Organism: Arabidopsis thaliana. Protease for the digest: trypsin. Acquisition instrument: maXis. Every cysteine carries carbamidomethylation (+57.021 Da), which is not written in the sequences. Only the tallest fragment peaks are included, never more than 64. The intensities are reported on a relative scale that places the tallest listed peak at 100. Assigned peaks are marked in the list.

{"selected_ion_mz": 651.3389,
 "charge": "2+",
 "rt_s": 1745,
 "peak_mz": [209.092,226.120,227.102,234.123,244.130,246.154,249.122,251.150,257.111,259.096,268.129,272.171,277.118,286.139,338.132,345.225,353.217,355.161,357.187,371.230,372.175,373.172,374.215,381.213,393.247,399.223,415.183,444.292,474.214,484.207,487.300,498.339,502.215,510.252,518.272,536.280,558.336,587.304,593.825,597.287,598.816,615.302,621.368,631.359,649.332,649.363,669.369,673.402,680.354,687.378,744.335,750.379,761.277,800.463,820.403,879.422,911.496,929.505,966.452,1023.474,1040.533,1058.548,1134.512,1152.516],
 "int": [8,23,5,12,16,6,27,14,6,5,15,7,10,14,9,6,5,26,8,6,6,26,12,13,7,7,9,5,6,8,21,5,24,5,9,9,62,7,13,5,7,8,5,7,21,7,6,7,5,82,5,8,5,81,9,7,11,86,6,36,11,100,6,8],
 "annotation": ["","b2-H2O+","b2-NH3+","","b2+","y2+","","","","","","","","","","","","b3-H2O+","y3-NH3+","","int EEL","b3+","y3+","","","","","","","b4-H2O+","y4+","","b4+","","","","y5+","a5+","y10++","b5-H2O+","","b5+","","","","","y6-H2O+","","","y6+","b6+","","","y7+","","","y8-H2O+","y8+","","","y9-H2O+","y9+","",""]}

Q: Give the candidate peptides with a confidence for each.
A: DKEELEALQAR, probability 99%

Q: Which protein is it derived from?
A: L-galactono-1,4-lactone dehydrogenase, mitochondrial (GLDH, Q9SU56), residues 562 to 572.

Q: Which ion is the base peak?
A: The peak at m/z 1058.548 belongs to y9+, i.e. the last 9 residues (EELEALQAR), charge 1+.